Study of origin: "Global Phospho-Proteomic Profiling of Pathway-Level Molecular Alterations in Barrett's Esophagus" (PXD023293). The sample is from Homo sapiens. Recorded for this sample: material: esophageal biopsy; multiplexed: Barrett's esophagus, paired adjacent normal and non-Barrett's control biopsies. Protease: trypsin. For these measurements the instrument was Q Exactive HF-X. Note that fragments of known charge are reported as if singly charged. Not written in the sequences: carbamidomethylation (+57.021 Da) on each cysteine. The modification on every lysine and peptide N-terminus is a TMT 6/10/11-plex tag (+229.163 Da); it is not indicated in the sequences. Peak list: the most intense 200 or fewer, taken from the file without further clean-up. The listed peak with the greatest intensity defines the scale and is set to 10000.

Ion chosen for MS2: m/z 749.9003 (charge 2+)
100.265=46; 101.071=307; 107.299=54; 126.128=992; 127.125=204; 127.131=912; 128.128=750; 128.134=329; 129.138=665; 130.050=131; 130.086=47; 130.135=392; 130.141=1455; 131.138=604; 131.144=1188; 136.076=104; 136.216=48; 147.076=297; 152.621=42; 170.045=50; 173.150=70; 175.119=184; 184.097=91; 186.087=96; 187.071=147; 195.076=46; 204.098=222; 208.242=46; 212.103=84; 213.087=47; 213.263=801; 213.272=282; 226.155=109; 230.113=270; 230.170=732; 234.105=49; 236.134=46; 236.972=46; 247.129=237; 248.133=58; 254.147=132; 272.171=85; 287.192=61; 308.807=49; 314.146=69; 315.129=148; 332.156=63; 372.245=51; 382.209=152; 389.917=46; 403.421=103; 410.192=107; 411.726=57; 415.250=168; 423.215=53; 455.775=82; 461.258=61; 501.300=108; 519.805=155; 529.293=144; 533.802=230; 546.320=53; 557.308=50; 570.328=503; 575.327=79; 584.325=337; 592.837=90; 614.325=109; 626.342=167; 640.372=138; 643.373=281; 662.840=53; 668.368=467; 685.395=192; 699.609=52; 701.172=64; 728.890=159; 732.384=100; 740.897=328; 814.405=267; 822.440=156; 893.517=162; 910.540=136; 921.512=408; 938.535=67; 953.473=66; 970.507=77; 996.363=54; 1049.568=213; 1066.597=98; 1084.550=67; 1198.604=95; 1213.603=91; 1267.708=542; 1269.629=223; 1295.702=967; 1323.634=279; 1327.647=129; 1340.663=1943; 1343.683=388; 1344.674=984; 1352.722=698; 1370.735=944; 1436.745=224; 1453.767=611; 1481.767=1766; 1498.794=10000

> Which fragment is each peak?
- 147.076: y1
- 204.098: y2
- 332.156: y3
- 814.405: y8
- 970.507: y9
- 1084.550: y10
- 287.192: b1
- 415.250: b2
- 529.293: b3
- 685.395: b4
- 938.535: b7
- 1066.597: b8
- 533.802: b8 2+
- 584.325: b9 2+
- 1295.702: b10
- 1352.722: b11
- 186.087: y2-H2O
- 187.071: y2-NH3
- 314.146: y3-H2O
- 315.129: y3-NH3
- 953.473: y9-NH3
- 668.368: b4-NH3
- 822.440: b6-NH3
- 411.726: b6-NH3 2+
- 921.512: b7-NH3
- 461.258: b7-NH3 2+
- 1049.568: b8-NH3
- 501.300: a3
- 910.540: a7
- 1267.708: a10
- 740.897: parent-H2O 2+
- 1498.794: parent
- 101.071: Q immonium
- 230.170: whole tag
- 126.128: tag reporter
- 127.125: tag reporter
- 127.131: tag reporter
- 128.128: tag reporter
- 128.134: tag reporter
- 129.138: tag reporter
- 130.135: tag reporter
- 130.141: tag reporter
- 131.138: tag reporter
- 131.144: tag reporter

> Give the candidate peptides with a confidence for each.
{"GQNRPGVQTQGQ": 0.99}

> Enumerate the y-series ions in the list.
y1, y2, y3, y8, y9 and y10.

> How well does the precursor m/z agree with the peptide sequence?
m/z (calc) = 749.8998; error = +0.6 ppm.

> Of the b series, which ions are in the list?
b1, b2, b3, b4, b7, b8, b9, b10 and b11.

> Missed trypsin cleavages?
None.